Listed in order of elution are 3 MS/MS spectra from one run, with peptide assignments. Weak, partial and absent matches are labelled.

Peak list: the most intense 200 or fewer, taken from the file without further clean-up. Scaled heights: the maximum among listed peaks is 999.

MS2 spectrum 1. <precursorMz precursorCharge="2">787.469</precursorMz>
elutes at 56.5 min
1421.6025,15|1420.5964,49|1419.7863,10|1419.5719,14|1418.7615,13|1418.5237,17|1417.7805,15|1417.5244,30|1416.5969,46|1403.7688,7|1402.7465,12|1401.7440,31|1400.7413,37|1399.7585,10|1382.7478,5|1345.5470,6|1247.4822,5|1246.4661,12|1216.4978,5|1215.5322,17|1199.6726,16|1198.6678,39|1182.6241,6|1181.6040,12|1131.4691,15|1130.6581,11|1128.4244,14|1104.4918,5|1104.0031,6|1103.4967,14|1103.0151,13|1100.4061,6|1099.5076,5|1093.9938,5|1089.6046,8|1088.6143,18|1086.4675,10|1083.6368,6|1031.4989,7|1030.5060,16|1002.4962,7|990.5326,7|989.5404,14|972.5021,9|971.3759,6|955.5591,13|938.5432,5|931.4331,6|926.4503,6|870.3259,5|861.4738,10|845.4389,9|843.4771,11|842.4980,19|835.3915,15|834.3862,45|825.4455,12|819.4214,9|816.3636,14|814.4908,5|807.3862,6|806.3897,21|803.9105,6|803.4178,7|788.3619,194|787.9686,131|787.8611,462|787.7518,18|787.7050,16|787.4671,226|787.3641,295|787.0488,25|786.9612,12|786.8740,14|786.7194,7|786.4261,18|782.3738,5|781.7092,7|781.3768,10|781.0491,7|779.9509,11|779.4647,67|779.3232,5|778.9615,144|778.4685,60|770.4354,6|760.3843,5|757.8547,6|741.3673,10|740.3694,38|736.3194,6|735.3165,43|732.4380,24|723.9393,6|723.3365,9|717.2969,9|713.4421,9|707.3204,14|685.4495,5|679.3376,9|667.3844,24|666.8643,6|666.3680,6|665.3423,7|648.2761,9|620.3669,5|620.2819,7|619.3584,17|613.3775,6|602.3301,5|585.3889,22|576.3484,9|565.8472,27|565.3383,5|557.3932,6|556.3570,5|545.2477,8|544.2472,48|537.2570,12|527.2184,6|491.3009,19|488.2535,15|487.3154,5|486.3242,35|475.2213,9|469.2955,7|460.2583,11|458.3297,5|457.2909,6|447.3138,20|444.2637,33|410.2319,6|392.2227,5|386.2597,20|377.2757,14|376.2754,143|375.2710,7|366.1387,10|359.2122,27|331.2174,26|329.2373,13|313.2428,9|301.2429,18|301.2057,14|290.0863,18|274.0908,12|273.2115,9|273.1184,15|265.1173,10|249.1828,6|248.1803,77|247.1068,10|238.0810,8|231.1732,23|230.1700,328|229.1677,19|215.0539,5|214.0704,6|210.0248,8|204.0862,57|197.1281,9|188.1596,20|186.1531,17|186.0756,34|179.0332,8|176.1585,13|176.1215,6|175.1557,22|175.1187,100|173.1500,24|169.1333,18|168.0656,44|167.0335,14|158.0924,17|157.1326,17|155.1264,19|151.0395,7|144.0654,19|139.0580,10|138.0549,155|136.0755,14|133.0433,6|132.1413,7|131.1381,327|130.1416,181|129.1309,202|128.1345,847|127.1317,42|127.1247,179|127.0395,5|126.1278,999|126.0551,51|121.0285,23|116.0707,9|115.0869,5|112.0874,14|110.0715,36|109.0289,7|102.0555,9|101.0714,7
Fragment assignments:
y(1)+ +K(+229.16)	376.28
y(2)+ +D	491.30
y(3)+ +Q	619.36
y(4)+ +L	732.44
y(5)+ +E	861.47
y(6)+ +Q	989.54
y(7)+ +V	1088.61
b(2)+ +QK(+229.16)	486.32
b(3)+ +V	585.39
b(4)+ +Q	713.44
b(5)+ +E	842.50
b(6)+ +L	955.56
b(7)+ +Q	1083.64
b(8)+ +D	1198.67
y(3)-NH3+	602.33
y(5)-H2O+	843.48
y(6)-NH3+	972.50
b(2)-NH3+	469.30
b(6)-NH3+	938.54
a(1)+	101.07
a(2)+	458.33
a(3)+	557.39
a(4)+	685.45
a(5)+	814.49
parent-H2O++	778.47
parent-NH3++	778.96
parent++	787.47
immonium E	102.06
tag ion	230.17
reporter	126.13
reporter	127.12
reporter	127.13
reporter	128.13
reporter	129.13
reporter	130.14
reporter	131.14
reporter M+1	132.14
tag ion M+1	231.17
y(1)+ M+1	377.28
y(3)+ M+1	620.37
parent-NH3++ M+1	779.46
b(8)+ M+1	1199.67
Potential peptides:
1) QK(+229.16)VQELQDK(+229.16) - near certain, 98%
Calculated monoisotopic mass: 1572.9241 Da; Precursor neutral mass: 1572.923 Da

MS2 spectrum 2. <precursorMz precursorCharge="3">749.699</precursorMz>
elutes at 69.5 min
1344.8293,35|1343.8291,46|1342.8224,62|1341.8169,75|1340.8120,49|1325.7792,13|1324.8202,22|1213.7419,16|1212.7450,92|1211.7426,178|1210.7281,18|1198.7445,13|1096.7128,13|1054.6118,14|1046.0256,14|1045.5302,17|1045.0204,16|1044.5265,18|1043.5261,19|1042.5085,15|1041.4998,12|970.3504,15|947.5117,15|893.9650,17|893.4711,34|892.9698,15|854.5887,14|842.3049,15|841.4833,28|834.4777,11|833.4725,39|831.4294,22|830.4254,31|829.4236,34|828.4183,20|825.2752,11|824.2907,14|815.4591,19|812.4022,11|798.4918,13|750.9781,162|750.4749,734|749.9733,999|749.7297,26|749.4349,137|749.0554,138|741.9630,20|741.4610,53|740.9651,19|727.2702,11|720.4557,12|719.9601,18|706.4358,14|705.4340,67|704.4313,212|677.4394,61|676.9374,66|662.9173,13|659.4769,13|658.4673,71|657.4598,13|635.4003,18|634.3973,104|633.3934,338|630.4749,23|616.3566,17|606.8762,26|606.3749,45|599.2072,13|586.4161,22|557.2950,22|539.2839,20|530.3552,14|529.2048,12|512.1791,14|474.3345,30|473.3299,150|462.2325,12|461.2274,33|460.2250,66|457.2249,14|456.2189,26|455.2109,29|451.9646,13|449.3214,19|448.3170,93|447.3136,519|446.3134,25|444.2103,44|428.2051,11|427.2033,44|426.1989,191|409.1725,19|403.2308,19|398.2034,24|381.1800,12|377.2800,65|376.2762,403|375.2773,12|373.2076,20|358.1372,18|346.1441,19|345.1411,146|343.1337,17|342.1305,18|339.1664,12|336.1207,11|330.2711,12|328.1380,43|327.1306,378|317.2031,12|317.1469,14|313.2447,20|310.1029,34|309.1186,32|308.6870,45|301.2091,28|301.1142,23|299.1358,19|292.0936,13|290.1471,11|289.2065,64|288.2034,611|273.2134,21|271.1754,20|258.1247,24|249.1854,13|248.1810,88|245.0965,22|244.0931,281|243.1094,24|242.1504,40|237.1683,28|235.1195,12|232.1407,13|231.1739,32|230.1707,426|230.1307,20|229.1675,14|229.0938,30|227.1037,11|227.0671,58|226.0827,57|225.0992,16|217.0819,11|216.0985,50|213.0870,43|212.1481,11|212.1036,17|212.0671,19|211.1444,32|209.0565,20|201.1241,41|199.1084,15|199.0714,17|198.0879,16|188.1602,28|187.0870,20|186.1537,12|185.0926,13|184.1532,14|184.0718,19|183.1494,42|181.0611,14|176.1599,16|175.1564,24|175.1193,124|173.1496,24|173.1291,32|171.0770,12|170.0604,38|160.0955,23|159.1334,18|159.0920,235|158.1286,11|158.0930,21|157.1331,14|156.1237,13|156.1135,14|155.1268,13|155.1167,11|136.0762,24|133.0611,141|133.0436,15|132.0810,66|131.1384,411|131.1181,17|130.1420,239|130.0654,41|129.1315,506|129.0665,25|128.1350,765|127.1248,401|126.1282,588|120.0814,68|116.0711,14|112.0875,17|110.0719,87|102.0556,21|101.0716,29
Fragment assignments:
y(1)+ +K(+229.16)	376.28
y(2)+ +A	447.31
y(3)+ +W	633.39
y(3)++	317.20
y(4)+ +A	704.43
y(5)+ +E	833.47
y(6)+ +N	947.51
b(2)+ +DQ	244.09
b(3)+ +T	345.14
b(4)+ +V	444.21
b(5)+ +I	557.30
y(3)-NH3++	308.69
y(5)-H2O+	815.46
b(2)-H2O+	226.08
b(2)-NH3+	227.07
b(3)-H2O+	327.13
b(4)-H2O+	426.20
b(5)-H2O+	539.28
a(2)+	216.10
a(3)+	317.15
TV-CO internal	173.13
TD-H2O internal	199.07
TV internal	201.12
TD internal	217.08
NN internal	229.09
AW-CO internal	230.13
IQ internal	242.15
QN internal	243.11
AW internal	258.12
NNN internal	343.13
NNE internal	358.14
immonium Q	101.07
immonium E	102.06
immonium W	159.09
tag ion	230.17
reporter	126.13
reporter	127.12
reporter	128.14
reporter	129.13
reporter	130.14
reporter	131.14
immonium W M+1	160.10
tag ion M+1	231.17
b(2)+ M+1	245.10
b(3)+ M+1	346.14
y(1)+ M+1	377.28
b(4)-H2O+ M+1	427.20
b(4)-H2O+ M+2	428.21
y(2)+ M+1	448.32
y(2)+ M+2	449.32
y(3)+ M+1	634.40
y(3)+ M+2	635.40
y(4)+ M+1	705.43
y(4)+ M+2	706.44
y(5)+ M+1	834.48
Potential peptides:
1) DQTVIQNTDGNNNEAWAK(+229.16) - near certain, 99%
Calculated monoisotopic mass: 2246.0766 Da; Precursor neutral mass: 2246.075 Da

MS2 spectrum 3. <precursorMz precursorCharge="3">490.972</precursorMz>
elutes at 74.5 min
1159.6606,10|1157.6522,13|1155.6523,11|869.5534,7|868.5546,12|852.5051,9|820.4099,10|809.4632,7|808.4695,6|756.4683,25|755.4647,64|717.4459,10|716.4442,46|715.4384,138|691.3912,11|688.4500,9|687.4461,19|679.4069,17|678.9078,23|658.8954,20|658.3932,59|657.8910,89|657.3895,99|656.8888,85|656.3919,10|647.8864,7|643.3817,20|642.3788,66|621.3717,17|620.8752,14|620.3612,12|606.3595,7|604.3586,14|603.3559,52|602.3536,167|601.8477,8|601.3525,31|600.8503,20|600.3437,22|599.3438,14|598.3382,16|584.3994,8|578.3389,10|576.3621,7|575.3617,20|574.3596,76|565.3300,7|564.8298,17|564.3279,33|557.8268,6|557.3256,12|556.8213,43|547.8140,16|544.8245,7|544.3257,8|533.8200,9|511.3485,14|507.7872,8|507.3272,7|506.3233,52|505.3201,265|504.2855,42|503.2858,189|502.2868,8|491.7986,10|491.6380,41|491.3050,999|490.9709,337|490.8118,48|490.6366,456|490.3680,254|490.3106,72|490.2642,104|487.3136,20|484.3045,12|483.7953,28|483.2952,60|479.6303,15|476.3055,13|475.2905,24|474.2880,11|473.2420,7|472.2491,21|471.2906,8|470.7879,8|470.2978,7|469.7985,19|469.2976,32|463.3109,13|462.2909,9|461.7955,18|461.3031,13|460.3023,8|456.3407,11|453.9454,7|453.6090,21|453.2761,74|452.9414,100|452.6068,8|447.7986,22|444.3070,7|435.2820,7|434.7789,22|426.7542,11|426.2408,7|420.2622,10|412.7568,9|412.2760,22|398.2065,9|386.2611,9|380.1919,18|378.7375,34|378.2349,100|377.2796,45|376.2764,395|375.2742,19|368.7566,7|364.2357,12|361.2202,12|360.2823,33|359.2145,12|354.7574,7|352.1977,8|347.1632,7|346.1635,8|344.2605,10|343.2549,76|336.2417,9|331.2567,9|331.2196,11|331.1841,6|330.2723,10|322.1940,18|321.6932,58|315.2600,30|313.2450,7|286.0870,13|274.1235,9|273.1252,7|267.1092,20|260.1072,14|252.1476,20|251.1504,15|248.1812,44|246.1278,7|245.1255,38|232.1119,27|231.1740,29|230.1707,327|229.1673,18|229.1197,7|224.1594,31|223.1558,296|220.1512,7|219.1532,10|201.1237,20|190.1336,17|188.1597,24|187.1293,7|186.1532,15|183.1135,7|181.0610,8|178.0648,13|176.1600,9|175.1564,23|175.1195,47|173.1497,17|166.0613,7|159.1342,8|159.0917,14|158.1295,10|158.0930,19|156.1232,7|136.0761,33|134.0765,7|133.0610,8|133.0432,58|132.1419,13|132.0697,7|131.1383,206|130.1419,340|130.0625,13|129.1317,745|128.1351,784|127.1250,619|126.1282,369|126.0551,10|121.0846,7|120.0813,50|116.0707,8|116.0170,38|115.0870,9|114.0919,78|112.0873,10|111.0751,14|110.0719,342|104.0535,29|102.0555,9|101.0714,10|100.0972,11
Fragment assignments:
y(1)+ +K(+229.16)	376.28
y(2)+ +E	505.32
y(4)+ +HL	755.46
y(4)++	378.23
y(8)++	564.33
b(1)+ +(+229.16)-L	343.25
b(2)+ +T	444.31
b(6)+	852.51
b(6)++	426.75
b(7)++ +L	483.30
b(8)++ +E	547.81
y(2)-H2O+	487.31
a(1)+	315.26
HLE internal	380.19
immonium E	102.06
immonium H	110.07
tag ion	230.17
reporter	126.13
reporter	127.13
reporter	128.14
reporter	129.13
reporter	130.14
reporter	131.14
immonium H M+1	111.08
reporter M+1	132.14
tag ion M+1	231.17
b(1)+ M+1	344.26
y(1)+ M+1	377.28
y(4)++ M+1	378.74
b(7)++ M+1	483.80
y(2)+ M+1	506.32
y(2)+ M+2	507.33
y(8)++ M+1	564.83
y(8)++ M+2	565.33
y(4)+ M+1	756.47
Potential peptides:
1) (+229.16)-LTTLGHLEK(+229.16) isolated at M+1 - toss-up, 55%
Precursor neutral mass: 1469.894 Da (M+1 peak)

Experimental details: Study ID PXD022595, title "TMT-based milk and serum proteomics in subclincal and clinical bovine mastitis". Sample: Bos taurus. Naturally occurring bovine mastitis was studied by quantifying milk and serum proteome changes in healthy cows, cows with subclinical mastitis and cows with clinical mastitis. Samples from individual cows were TMT sixplex labelled together with a pooled internal standard and analysed by shotgun LC-MS/MS; these runs are the serum sets. BCA protein assay; 35 µg protein reduced (DTT), alkylated (IAA), acetone-precipitated, trypsin-digested; TMT sixplex labelling with pooled internal standard; DDA LC-MS/MS on Q Exactive. Conditions of this sample: material: serum. Protein digestion was performed with trypsin. Instrument: Q Exactive.